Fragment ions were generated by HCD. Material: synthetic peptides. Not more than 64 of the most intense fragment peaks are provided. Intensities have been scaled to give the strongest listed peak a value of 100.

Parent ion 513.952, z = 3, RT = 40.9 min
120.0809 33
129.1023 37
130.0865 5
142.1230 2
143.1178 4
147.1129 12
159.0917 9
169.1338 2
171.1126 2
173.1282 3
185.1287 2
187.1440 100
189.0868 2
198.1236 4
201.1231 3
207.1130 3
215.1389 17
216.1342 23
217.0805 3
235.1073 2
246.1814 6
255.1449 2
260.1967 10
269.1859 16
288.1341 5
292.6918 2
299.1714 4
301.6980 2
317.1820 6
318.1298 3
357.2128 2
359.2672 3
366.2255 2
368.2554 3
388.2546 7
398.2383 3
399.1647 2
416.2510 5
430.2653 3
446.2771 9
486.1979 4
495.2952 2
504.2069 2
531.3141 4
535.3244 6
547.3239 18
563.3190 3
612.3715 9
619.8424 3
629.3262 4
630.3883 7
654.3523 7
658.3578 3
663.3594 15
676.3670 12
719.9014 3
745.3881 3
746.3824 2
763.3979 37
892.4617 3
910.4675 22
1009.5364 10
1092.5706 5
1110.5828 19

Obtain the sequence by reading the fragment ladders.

The precursor ion (m/z 513.952, charge 3+) has a neutral mass of 1538.834 Da.

y ions in order from the C-terminus, measured from water plus a proton (19.018):
y1 147.1129: +128.0951 = K
y2 260.1967: +113.0838 = L/I
y3 446.2771: +186.0804 = W
y4 547.3239: +101.0468 = T
y5 676.3670: +129.0431 = E
y6 763.3979: +87.0309 = S
y7 910.4675: +147.0696 = F
y8 1009.5364: +99.0689 = V
y9 1110.5828: +101.0464 = T
Last y ion to whole peptide (MH+): 429.26 = a stretch that the mass alone does not identify

Take a proton (1.007) as the start and read the b series from the N-terminus:
b2 215.1389: +214.1316 = a gap consistent with L/I + T
b4 430.2653: +215.1264 = a gap consistent with K + S
b5 531.3141: +101.0488 = T
b6 630.3883: +99.0742 = V

Partial sequence: <214.1316><215.1264>TVFSETWLK. L = Leu or Ile.

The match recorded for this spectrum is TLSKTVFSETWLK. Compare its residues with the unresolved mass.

214.1316: TL, 214.132 by calculation
215.1264: SK, 215.127 by calculation
Peptide mass: 1538.834 Da (calculated).

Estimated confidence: 99%
Peak annotations:
120.0809  imm. F
129.1023  y1-H2O
130.0865  y1-NH3
147.1129  y1
159.0917  imm. W
173.1282  internal-LS-CO
187.1440  a2
189.0868  internal-SE-CO
198.1236  internal-SK-H2O
201.1231  internal-LS
207.1130  internal-FS-CO
215.1389  b2
216.1342  internal-SK
217.0805  internal-SE
235.1073  internal-FS
260.1967  y2
288.1341  internal-TW
299.1714  internal-SKT-H2O
317.1820  internal-SKT
318.1298  internal-SET
416.2510  internal-SKTV
430.2653  b4
446.2771  y3
504.2069  internal-SETW
531.3141  b5
547.3239  y4
612.3715  b6-H2O
619.8424  y10 2+
630.3883  b6
654.3523  y11-H2O 2+
658.3578  y5-H2O
663.3594  y11 2+
676.3670  y5
719.9014  y12 2+
745.3881  y6-H2O
763.3979  y6
892.4617  y7-H2O
910.4675  y7
1009.5364  y8
1092.5706  y9-H2O
1110.5828  y9